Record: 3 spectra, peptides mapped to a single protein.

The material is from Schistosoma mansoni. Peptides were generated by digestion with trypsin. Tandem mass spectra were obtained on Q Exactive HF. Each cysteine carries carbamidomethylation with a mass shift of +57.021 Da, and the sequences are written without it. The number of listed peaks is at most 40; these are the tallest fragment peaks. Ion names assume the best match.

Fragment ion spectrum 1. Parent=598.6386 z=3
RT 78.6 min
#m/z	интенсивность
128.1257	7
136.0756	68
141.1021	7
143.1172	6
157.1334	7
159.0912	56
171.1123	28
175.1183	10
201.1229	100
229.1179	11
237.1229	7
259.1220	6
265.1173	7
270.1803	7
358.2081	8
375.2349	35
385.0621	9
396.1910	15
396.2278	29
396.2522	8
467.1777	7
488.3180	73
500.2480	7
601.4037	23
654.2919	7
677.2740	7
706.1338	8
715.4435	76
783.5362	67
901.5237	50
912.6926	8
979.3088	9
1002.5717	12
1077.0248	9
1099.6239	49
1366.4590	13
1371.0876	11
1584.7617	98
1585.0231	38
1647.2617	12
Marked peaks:
  175.1183 y1
  375.2349 y3
  488.3180 y4
  601.4037 y5
  715.4435 y6
  901.5237 y7
  1002.5717 y8
  1099.6239 y9
  229.1179 b2
  358.2081 y3-NH3
  677.2740 b6-H2O
  201.1229 a2
  237.1229 internal YT-CO
  265.1173 internal YT
  467.1777 internal YTSD
  136.0756 imm(Y)
  159.0912 imm(W)
Putative peptide: DLYTSDPTWNIISLR
Confidence: confident, 99%

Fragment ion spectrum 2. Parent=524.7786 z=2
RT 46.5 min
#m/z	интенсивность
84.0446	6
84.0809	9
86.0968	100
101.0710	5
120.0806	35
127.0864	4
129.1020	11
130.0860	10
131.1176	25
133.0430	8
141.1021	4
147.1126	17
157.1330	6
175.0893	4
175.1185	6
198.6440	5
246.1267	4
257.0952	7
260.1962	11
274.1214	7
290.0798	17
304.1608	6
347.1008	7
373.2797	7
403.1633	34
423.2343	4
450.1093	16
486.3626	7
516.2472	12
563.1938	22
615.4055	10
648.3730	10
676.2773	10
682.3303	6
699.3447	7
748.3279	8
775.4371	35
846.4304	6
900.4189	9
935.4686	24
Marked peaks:
  147.1126 y1
  260.1962 y2
  373.2797 y3
  486.3626 y4
  615.4055 y5
  775.4371 y6
  935.4686 y7
  274.1214 b2
  563.1938 b4
  676.2773 b5
  129.1020 y1-H2O
  130.0860 y1-NH3
  246.1267 a2
  290.0798 internal CE
  403.1633 internal CEL
  450.1093 internal CCE
  516.2472 internal CELI
  84.0446 imm(E-H2O)
  84.0809 imm(K-NH3)
  86.0968 imm(L/I)
  133.0430 imm(C(cam))
Putative peptide: LCCELILK
Confidence: confident, 99%

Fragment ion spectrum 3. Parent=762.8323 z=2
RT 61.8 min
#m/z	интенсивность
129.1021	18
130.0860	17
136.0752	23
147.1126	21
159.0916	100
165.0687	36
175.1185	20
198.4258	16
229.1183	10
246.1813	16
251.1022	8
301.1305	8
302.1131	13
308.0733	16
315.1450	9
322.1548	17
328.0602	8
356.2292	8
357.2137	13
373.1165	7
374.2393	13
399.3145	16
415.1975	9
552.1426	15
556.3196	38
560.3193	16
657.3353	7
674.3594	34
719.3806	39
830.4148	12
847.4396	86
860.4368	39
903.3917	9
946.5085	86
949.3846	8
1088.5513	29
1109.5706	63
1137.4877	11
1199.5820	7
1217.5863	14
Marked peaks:
  147.1126 y1
  246.1813 y2
  374.2393 y3
  560.3193 y4
  674.3594 y5
  860.4368 y6
  1088.5513 y8
  1217.5863 y9
  308.0733 b2
  552.1426 b4
  129.1021 y1-H2O
  130.0860 y1-NH3
  356.2292 y3-H2O
  357.2137 y3-NH3
  657.3353 y5-NH3
  1199.5820 y9-H2O
  373.1165 b3-CH4SO
  415.1975 internal DLW
  159.0916 imm(W)
Putative peptide: M[Oxidation]CEDLWNWQVK
Confidence: confident, 99%

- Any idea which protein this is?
  UDP-glucose 4-epimerase (G4VEM1).

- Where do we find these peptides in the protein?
  LCCELILK (160-167), DLYTSDPTWNIISLR (168-182), MCEDLWNWQVK (327-337).

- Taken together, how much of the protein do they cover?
  covered=34; length=350 residues; coverage=10%